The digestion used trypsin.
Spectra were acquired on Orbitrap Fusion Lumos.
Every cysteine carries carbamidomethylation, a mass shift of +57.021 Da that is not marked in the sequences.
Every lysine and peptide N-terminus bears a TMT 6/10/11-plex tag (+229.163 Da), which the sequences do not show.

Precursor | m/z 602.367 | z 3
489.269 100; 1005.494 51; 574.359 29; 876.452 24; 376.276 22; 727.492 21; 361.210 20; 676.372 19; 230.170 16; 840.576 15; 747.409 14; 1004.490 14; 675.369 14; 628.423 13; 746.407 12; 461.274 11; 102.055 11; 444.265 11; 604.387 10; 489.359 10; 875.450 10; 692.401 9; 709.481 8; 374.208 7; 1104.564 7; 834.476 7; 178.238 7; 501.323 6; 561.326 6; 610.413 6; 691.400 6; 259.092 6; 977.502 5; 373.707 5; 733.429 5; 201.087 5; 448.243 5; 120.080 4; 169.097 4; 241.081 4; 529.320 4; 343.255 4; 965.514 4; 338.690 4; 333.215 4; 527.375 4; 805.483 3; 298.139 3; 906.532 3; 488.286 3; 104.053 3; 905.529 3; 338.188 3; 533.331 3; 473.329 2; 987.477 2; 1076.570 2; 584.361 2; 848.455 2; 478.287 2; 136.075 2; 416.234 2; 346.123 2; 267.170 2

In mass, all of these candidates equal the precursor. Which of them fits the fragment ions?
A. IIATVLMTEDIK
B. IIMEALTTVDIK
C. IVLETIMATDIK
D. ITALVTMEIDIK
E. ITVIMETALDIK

Candidate A.

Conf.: almost certain, 99%
Fragment ions:
ion	m/z
y1	376.28
b5	727.49
cleaved tag	230.17
b6	840.58
b4	628.42
immonium E	102.06
y3	604.39
y2	489.36
b5-H2O	709.48
y5	834.48
b4-H2O	610.41
y4	733.43
b1	343.26
y6	965.51
b3	527.38
y11+++	488.29
immonium M	104.05
int TED	346.12